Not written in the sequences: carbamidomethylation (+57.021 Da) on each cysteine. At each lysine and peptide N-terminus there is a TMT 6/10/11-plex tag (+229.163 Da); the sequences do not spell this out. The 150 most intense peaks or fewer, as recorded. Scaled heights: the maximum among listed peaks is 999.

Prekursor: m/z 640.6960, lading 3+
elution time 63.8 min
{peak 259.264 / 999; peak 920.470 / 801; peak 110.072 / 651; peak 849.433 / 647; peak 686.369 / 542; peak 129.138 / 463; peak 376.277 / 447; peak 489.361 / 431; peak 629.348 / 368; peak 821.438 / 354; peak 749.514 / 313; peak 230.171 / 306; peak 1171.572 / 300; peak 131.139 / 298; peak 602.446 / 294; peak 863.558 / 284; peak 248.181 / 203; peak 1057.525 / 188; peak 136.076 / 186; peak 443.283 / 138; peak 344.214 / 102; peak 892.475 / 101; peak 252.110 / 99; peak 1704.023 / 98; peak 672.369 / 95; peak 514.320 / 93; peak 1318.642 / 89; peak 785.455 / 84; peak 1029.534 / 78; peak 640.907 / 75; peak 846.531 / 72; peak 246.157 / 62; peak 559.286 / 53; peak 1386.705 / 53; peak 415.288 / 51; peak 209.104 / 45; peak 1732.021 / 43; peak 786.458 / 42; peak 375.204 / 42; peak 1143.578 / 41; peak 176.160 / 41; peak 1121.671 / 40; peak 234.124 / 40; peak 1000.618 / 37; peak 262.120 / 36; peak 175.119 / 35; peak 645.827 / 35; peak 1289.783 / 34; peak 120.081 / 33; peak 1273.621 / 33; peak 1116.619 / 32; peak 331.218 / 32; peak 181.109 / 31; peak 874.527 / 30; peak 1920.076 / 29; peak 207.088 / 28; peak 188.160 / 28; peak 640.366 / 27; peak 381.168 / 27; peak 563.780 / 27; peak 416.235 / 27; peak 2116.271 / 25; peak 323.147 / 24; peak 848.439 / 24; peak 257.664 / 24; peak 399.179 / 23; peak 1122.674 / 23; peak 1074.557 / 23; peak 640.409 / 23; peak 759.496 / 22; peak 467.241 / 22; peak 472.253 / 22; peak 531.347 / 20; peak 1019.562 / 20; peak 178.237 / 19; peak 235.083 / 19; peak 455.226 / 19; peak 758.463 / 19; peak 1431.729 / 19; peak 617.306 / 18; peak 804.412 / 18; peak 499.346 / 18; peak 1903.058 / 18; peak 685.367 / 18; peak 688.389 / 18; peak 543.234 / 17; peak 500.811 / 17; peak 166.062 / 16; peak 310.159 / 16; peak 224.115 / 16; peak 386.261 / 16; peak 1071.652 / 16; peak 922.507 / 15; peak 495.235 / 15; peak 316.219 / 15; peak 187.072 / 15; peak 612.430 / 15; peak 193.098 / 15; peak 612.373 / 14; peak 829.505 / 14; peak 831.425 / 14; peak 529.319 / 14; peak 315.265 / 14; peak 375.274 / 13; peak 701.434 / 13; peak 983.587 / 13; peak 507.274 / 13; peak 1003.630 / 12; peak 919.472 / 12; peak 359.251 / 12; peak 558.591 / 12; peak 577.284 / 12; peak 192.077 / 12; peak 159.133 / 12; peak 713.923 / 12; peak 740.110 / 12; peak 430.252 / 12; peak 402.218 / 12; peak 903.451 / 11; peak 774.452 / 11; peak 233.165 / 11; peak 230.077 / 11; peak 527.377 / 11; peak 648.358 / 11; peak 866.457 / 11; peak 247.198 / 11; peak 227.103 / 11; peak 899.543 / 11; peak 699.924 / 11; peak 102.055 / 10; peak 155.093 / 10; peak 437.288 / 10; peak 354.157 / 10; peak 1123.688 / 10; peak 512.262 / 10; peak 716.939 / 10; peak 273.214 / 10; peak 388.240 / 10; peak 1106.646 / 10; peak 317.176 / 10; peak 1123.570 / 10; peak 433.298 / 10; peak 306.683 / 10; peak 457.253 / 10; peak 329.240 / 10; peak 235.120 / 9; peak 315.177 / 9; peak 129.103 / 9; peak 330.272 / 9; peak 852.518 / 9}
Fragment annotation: 920.470 -> b7, 110.072 -> immonium H, 849.433 -> b6, 686.369 -> b5, 129.138 -> reporter, 376.277 -> y1, 489.361 -> y2, 629.348 -> b4, 821.438 -> a6, 749.514 -> y4, 230.171 -> intact tag, 1171.572 -> b9, 131.139 -> reporter, 602.446 -> y3, 863.558 -> y5, 1057.525 -> b8, 136.076 -> immonium Y, 443.283 -> b2, 344.214 -> b1, 892.475 -> a7, 252.110 -> HN internal, 514.320 -> b3, 1318.642 -> b10, 1029.534 -> a8, 846.531 -> y5-NH3, 415.288 -> a2, 209.104 -> AH internal, 375.204 -> NFL internal, 1143.578 -> a9, 234.124 -> NF-CO internal, 1000.618 -> y6, 262.120 -> NF internal, 120.081 -> immonium F, 181.109 -> AH-CO internal, 1920.076 -> precursor, 323.147 -> AHN internal, 399.179 -> HNF internal, 1431.729 -> b11, 500.811 -> y6 2+, 224.115 -> HN-CO internal, 1071.652 -> y7, 316.219 -> a1, 187.072 -> AD internal, 831.425 -> b6-H2O, 983.587 -> y6-NH3, 359.251 -> y1-NH3, 577.284 -> b9-H2O 2+, 903.451 -> b7-NH3, 512.262 -> HNFL internal
Peptide: NVADGYAHNFLIK
P(correct): 0.99
Theoretical neutral mass: 1919.0671 Da
Mass error: -0.5 ppm
Intensity explained: 71%
Cleavages seen: 12 of 12
Protein match: Large ribosomal subunit protein bL9 (rplI, P37437)
Taxon: Bacillus subtilis
Observed mass: 1919.066 Da
Order not fixed by the main ion series: none

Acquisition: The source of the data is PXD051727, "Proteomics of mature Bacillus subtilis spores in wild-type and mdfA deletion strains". The sample material stems from Bacillus subtilis PY79. The sample: strain: PY79; material: mature spores; extract: high pH reversed-phase peptide fraction; fraction: 6. Protease used: trypsin. Spectra from Orbitrap Fusion.